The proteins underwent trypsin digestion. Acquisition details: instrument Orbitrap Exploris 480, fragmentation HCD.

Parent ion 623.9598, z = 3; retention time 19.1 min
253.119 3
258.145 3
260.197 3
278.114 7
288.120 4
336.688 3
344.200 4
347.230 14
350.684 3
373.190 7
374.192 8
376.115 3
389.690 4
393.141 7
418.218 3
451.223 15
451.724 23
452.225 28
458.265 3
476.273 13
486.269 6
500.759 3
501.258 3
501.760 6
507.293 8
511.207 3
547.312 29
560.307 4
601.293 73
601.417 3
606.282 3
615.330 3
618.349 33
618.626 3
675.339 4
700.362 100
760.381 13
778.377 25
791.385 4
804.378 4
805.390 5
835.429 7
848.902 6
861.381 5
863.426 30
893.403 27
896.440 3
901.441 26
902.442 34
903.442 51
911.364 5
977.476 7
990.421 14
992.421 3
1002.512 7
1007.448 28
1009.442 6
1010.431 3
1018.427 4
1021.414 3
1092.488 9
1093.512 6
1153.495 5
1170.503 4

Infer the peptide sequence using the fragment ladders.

Precursor m/z 623.9598 at 3+ works out to 1868.858 Da neutral mass.

With water plus a proton (19.018) as the starting point, the y ladder from the C-terminus reads:
y2 260.197: +241.179 = a gap, perhaps K + L/I
y3 347.230: +87.033 = S
y4 476.273: +129.043 = E
y5 547.312: +71.039 = A
y6 618.349: +71.037 = A
y7 778.377: +160.028 = C(+57.02)
y8 893.403: +115.026 = D
y9 1007.448: +114.045 = N
y10 1170.503: +163.055 = Y
Intact peptide (MH+) less the final y ion: 699.36 = an unresolved gap

b ladder (N-terminus first), start = proton (1.007):
b 373.190: +372.183 = an unresolved gap
b 486.269: +113.079 = L/I
b 601.293: +115.024 = D
b 700.362: +99.069 = V
b 863.426: +163.064 = Y
b 977.476: +114.050 = N
b 1092.488: +115.012 = D

These steps get as far as (372.183 Da)LDVYNDC(cam)AAES(241.179 Da), leaving the gaps open. L = Leu or Ile.

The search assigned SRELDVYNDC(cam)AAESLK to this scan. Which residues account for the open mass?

The gap of 372.183 is SRE, calculated 372.176.
The gap of 241.179 is LK, calculated 241.179.
Peptide mass: 1868.857 Da (calculated).

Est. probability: 99%
Peaks accounted for: {"y2": 260.197, "internal YN": 278.114, "internal AES": 288.120, "y3": 347.230, "b6^2+": 350.684, "b3": 373.190, "y7^2+": 389.690, "internal YND": 393.141, "y4-H2O": 458.265, "y4": 476.273, "b4": 486.269, "y5": 547.312, "b5": 601.293, "y6": 618.349, "b6": 700.362, "y7": 778.377, "a7": 835.429, "b7": 863.426, "y8": 893.403, "b8": 977.476, "y9-NH3": 990.421, "y9": 1007.448, "b9": 1092.488, "y10-NH3": 1153.495, "y10": 1170.503}